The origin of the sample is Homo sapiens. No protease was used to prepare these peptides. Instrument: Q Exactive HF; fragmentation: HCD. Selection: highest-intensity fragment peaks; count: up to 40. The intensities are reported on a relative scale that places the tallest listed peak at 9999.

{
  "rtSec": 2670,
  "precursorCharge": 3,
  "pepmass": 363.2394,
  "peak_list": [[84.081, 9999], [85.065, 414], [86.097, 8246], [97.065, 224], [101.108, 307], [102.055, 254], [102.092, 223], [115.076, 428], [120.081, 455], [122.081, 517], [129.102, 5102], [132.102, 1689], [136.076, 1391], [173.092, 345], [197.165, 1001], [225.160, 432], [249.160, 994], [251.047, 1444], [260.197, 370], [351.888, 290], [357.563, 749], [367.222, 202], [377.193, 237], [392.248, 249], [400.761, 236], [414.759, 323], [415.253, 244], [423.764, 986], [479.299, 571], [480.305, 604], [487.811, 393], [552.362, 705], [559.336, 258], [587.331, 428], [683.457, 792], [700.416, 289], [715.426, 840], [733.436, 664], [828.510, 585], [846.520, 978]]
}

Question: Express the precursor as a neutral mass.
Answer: That works out to 1086.696 Da: (m/z − 1.00728) × 3.

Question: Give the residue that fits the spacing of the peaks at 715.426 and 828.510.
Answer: gap=113.084; residue=leucine or isoleucine (L/I); residue mass=113.084

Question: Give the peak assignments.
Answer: 84.081 Imm-K-NH3 | 86.097 Imm-L/I | 101.108 a1 | 132.102 y1 | 136.076 Imm-Y | 225.160 b2-NH3 | 260.197 y2 | 357.563 precursor-NH3³⁺ | 377.193 YGR internal | 414.759 b7²⁺ | 415.253 y7-NH3²⁺ | 423.764 y7²⁺ | 480.305 y8²⁺ | 683.457 y6 | 715.426 b6 | 828.510 b7 | 846.520 y7

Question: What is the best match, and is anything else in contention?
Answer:
  KLYGRPIKI [0.99]

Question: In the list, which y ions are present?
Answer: y1, y2, y6, y7 and y8.

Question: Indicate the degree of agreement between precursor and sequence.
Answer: From the calculated m/z, 363.2377, an error of +4.6 ppm follows.

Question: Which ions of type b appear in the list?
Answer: b6 and b7.

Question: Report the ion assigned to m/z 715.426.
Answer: m/z 715.426 = b6; the first 6 residues (KLYGRP), charge 1+.